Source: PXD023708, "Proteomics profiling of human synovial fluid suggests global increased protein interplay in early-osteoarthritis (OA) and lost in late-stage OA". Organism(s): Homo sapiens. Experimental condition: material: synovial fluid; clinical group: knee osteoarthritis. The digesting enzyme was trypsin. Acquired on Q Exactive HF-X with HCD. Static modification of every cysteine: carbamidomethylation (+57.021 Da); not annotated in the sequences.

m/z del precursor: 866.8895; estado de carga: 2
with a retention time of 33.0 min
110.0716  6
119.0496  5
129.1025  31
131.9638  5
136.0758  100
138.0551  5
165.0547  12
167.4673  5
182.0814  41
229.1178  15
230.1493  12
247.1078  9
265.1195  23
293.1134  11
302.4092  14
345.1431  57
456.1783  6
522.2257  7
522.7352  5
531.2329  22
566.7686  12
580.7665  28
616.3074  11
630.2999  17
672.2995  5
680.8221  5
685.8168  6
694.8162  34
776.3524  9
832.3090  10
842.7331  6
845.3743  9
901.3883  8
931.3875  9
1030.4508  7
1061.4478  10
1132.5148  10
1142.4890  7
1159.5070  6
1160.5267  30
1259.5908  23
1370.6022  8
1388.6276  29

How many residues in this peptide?
14 residues in total.

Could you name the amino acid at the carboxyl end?
Tyrosine (Y)

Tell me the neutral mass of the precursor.
1731.764 Da, found by subtracting 1.00728 from the m/z and multiplying the difference by 2.

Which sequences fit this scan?
* TKEEYGHSEVVEYY, confident, 98%

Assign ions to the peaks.
immonium H 110.0716, immonium Y 136.0758, y1 182.0814, EV internal 229.1178, b2 230.1493, EY-CO internal 265.1195, EY internal 293.1134, y2 345.1431, y3-H2O 456.1783, b9-H2O++ 522.2257, b9++ 531.2329, b10++ 580.7665, b11++ 630.2999, b12-H2O++ 685.8168, b12++ 694.8162, b13++ 776.3524, b7 845.3743, b9 1061.4478, b10-H2O 1142.4890, b10 1160.5267, b11 1259.5908, b12-H2O 1370.6022, b12 1388.6276

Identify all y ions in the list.
y1 and y2.

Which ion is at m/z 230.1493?
Identity of m/z 230.1493: b2 - the first 2 residues (TK), charge 1+.